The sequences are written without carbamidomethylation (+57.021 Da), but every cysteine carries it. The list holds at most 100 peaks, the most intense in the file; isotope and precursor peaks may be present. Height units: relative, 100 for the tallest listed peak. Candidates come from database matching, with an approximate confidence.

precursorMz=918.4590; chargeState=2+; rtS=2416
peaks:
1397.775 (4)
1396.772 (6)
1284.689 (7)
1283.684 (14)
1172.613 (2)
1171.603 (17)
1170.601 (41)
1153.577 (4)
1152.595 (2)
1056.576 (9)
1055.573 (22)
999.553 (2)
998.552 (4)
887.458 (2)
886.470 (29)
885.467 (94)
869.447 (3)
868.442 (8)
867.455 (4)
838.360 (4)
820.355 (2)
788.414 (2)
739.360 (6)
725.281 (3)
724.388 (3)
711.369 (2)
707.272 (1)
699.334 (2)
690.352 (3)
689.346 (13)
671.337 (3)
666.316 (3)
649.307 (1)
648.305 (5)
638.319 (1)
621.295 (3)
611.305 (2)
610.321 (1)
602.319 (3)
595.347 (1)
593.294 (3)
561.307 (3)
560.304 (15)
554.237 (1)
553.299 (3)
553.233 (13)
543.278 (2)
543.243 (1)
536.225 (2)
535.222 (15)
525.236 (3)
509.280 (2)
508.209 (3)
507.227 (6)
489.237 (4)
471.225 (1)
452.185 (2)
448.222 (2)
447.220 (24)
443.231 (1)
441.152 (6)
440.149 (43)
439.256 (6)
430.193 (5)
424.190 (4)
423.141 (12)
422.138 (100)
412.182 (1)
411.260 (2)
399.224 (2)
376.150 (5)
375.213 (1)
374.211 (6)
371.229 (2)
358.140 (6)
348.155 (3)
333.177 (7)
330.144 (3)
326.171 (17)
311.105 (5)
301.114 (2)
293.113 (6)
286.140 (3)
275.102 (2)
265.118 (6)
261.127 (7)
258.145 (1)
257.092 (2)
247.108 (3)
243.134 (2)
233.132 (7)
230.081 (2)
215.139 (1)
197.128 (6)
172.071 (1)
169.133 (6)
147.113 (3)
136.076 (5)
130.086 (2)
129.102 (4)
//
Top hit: EYM(ox)LIDGIPVEINGEK
Est. probability: 0.99
Mods: oxidation on M3
Bond coverage: 13 of 15
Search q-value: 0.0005
Protein match: Hydrogenase, Fe-only (Cthe_0430, A3DCI9)
Protein's organism: Acetivibrio thermocellus
Residues the ladder does not order: E1-Y2, G14-E15
Peak assignments:
  129.10 y1-H2O
  130.09 y1-NH3
  136.08 immonium Y
  147.11 y1
  169.13 int(PV-CO)
  172.07 int(NG)
  197.13 int(PV)
  215.14 int(EI-CO)
  233.13 int(M(ox)L-CO)
  243.13 int(EI)
  258.15 y2-H2O
  261.13 int(M(ox)L)
  265.12 a2
  275.10 b2-H2O
  286.14 int(IDG)
  293.11 b2
  301.11 int(NGE)
  311.11 int(YM(ox))
  326.17 int(PVE)
  333.18 y3
  374.21 int(M(ox)LI)
  375.21 int(M(ox)LI) iso1
  376.15 b3-CH4SO
  399.22 int(LIDG)
  422.14 b3-H2O
  423.14 b3-H2O iso1
  424.19 int(YM(ox)L)
  430.19 y4-NH3
  439.26 int(IPVE)
  440.15 b3
  441.15 b3 iso1
  447.22 y4
  448.22 y4 iso1
  489.24 b4-CH4SO
  525.24 a4
  535.22 b4-H2O
  536.23 b4-H2O iso1
  543.28 y5-NH3
  553.23 b4
  553.30 int(PVEIN)
  554.24 b4 iso1
  560.30 y5
  561.31 y5 iso1
  602.32 b5-CH4SO
  610.32 int(PVEING)
  638.32 a5
  648.31 b5-H2O
  649.31 b5-H2O iso1
  666.32 b5
  671.34 y6-H2O
  689.35 y6
  690.35 y6 iso1
  788.41 y7
  820.36 b7-H2O
  838.36 b7
  867.46 y8-H2O
  868.44 y8-NH3
  869.45 y8-NH3 iso1
  885.47 y8
  886.47 y8 iso1
  998.55 y9
  999.55 y9 iso1
  1055.57 y10
  1056.58 y10 iso1
  1152.60 y11-H2O
  1153.58 y11-NH3
  1170.60 y11
  1171.60 y11 iso1
  1172.61 y11 iso2
  1283.68 y12
  1284.69 y12 iso1
  1396.77 y13
  1397.78 y13 iso1

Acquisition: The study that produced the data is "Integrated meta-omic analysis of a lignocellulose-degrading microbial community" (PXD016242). Sample details: organism: SEM1b microbial consortium (Ruminiclostridium thermocellum, Coprothermobacter proteolyticus, Methanothermobacter thermautotrophicus and others); material: cells from culture; medium: spruce cellulose medium; time: 13 h. Proteins were cut into peptides with trypsin. The fragmentation method was HCD, and the measurements were made on Q Exactive.